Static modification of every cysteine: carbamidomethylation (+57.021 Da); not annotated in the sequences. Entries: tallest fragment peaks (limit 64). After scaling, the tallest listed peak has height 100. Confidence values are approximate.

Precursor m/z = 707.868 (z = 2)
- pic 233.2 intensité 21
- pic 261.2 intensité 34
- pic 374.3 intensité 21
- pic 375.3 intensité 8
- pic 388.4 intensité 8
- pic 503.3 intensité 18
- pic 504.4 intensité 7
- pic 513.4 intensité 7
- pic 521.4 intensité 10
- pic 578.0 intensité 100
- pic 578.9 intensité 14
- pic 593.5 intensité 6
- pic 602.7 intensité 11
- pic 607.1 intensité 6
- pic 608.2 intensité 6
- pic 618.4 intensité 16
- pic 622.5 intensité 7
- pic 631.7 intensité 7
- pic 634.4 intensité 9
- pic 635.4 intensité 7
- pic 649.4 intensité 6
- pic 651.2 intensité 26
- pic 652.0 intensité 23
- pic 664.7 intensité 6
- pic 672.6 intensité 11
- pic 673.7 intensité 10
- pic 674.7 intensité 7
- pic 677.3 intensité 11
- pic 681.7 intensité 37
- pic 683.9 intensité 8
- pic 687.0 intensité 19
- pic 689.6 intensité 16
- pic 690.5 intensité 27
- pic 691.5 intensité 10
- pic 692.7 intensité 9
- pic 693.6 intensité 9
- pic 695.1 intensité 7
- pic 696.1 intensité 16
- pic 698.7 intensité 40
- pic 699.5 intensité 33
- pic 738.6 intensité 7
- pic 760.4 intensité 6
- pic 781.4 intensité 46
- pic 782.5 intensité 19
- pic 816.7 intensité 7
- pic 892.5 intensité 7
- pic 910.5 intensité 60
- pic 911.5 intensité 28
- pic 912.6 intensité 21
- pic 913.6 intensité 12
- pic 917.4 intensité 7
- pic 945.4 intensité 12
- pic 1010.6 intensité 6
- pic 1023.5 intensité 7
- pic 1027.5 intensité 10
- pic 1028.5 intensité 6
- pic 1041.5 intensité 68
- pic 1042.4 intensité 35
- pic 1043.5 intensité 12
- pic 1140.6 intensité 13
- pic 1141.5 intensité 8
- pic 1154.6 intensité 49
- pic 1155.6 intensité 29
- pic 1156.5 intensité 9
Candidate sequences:
1. LFLMEYDDIKK: 99%
Modifications: none
Calculated mass: 1413.7214 Da
Share of listed intensity explained: 59%
Bonds covered: 8 of 10
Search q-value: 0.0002
Order not shown by the fragments: L1-F2
Peak labels: 578.0 y9²⁺; 1041.5 y8; 910.5 y7; 1154.6 y9; 781.4 y6; 698.7 p-H2O²⁺; 1042.4 y8 M+1; 261.2 b2; 1155.6 y9 M+1; 911.5 y7 M+1; 374.3 b3; 233.2 a2; 782.5 y6 M+1; 503.3 y4; 618.4 y5; 1140.6 b9; 521.4 y8²⁺; 1027.5 b8; 634.4 b5; 388.4 y3; 1141.5 b9 M+1; 375.3 b3 M+1; 892.5 y7-H2O; 504.4 y4 M+1; 1023.5 y8-H2O; 1028.5 b8 M+1

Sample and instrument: The biological material was derived from Magallana gigas. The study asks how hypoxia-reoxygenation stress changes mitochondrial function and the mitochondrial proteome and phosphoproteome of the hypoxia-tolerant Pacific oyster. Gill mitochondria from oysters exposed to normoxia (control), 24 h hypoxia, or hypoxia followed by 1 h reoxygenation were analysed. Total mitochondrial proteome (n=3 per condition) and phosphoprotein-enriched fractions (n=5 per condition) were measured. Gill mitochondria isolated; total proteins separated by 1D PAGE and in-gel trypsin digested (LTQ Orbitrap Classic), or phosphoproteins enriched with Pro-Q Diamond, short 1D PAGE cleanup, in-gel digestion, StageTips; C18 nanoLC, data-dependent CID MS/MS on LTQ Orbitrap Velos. Conditions of this sample: material: gill mitochondria; extract: phosphoprotein-enriched mitochondrial proteins. Protease used: trypsin. MS2 fragmentation method: CID. MS2 resolution: low (0.5 m/z tolerance).